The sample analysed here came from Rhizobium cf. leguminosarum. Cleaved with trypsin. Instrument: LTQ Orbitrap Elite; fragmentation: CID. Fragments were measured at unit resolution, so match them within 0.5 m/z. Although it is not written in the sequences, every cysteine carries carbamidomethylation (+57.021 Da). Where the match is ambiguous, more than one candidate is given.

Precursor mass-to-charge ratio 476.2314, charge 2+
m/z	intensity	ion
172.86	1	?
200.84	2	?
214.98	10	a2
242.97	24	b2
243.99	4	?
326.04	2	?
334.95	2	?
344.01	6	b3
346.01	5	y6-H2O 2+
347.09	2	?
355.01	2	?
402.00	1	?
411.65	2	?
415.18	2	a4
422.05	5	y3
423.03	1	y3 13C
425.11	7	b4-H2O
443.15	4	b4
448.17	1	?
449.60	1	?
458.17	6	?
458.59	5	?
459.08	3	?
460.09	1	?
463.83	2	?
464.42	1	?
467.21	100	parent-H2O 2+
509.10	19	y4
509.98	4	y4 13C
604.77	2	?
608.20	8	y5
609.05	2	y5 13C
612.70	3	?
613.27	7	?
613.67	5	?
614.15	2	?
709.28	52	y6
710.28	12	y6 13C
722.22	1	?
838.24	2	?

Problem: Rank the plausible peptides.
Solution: IETVSSCR (confidence 99%)